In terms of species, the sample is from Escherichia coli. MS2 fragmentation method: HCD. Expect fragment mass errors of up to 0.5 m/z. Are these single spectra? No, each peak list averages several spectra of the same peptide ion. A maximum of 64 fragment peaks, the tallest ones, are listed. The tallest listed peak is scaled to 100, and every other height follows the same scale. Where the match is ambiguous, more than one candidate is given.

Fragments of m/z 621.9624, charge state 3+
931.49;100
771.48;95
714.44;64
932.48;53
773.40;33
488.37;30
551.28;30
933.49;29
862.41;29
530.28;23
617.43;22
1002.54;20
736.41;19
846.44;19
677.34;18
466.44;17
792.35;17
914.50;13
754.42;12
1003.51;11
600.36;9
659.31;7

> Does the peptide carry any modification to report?
Yes, list carbamidomethylation on C10.

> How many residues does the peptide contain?
17 amino acid residues.

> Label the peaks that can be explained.
931.49 = y8, 771.48 = y7, 714.44 = y6, 932.48 = y8 M+1, 773.40 = b7-H2O, 488.37 = y4, 862.41 = b8, 530.28 = b5, 617.43 = y5, 1002.54 = y9, 677.34 = b6, 466.44 = y8 2+, 914.50 = y8-NH3, 754.42 = y7-NH3, 1003.51 = y9 M+1, 600.36 = y5-NH3

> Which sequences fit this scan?
SPVDMFNAAC(+57.02)GPESLIR (0.99)

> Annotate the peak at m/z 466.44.
At m/z 466.44 the ion is y8 2+, which denotes the last 8 residues (CGPESLIR), charge 2+.

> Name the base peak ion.
m/z 931.49 is due to y8, that is, the last 8 residues (CGPESLIR), charge 1+.